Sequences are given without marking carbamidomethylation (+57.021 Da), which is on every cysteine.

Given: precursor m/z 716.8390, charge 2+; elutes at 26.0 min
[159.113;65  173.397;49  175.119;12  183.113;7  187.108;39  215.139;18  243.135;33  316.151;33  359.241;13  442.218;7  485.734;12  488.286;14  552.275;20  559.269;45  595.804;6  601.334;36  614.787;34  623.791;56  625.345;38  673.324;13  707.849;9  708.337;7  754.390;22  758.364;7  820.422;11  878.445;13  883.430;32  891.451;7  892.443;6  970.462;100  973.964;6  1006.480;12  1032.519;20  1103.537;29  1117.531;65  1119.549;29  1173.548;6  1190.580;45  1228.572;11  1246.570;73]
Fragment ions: 175.12 = y1, 359.24 = y3, 488.29 = y4, 625.35 = y5, 754.39 = y6, 883.43 = y7, 442.22 = y7++, 970.46 = y8, 485.73 = y8++, 1117.53 = y9, 559.27 = y9++, 1246.57 = y10, 623.79 = y10++, 673.32 = y11++, 187.11 = b2, 316.15 = b3, 1228.57 = y10-H2O, 614.79 = y10-H2O++, 159.11 = a2
Leading candidate: SVEFSEEHEALR
P(correct): 99%
PTMs: none | Monoisotopic mass: 1431.6630 Da | Intensity explained: 65% | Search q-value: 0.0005 | From protein: Acyl-CoA dehydrogenase (mmgC1, A0A0D8FYY9) | Residues: 2-13 | Organism: Ferrimicrobium acidiphilum | Observed mass: 1431.663 Da

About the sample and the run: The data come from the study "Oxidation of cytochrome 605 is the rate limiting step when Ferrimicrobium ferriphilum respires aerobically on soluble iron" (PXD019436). The analysed material came from Ferrimicrobium acidiphilum DSM 19497. Conditions of this sample: run type: fraction series; strain: DSM 19497; material: cells; fraction: basic reverse phase fraction 03. Proteins were cut into peptides with trypsin. Instrument used: Orbitrap Fusion. Fragmentation used: HCD.